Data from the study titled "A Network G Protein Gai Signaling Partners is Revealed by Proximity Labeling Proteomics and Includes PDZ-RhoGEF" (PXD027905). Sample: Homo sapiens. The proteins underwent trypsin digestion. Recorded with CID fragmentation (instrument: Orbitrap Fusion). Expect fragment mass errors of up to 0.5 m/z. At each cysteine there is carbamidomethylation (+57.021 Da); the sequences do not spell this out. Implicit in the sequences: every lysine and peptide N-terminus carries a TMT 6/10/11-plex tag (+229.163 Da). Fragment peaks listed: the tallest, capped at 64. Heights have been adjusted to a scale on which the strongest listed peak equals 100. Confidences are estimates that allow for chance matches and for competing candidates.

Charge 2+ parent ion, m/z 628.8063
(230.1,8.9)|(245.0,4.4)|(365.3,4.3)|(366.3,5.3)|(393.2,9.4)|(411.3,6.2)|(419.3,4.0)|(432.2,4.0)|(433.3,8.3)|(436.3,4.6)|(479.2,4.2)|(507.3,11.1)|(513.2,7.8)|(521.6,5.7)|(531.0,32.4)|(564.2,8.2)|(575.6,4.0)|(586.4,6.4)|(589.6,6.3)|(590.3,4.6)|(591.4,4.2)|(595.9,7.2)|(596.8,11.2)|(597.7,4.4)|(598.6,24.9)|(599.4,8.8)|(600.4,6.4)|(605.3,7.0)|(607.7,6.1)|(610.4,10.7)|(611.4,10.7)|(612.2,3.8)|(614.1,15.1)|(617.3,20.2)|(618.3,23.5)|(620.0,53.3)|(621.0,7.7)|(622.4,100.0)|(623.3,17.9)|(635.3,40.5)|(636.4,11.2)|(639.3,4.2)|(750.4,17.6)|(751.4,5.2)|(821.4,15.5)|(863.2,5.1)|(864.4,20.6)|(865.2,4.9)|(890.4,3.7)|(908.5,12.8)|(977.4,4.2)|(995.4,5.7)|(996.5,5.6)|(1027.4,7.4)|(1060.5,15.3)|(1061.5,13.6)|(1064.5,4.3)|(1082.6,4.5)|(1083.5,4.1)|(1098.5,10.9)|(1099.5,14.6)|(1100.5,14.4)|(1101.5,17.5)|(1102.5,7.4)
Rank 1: YNDQASSSR (99%)
Modifications: only the fixed ones; Molecular formula: C48[13C]4H82N15[15N]O20; Calculated monoisotopic mass: 1255.5996 Da; Precursor error: -1.2 ppm; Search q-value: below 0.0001; Precursor neutral mass: 1255.598 Da; Residues whose order the peaks leave open: N2-D3, Q4-A5
Peaks accounted for:
365.3  a1
393.2  b1
419.3  y4-NH3
436.3  y4
479.2  a2
507.3  y5 or b2
605.3  b3-NH3
617.3  y6-H2O
618.3  y6-NH3
620.0  precursor-H2O++
622.4  b3
623.3  b3 isotope
635.3  y6
636.4  y6 isotope
750.4  y7 or b4
821.4  b5
864.4  y8
865.2  y8 isotope
890.4  b6-H2O
908.5  b6
977.4  b7-H2O
995.4  b7
1064.5  b8-H2O
1082.6  b8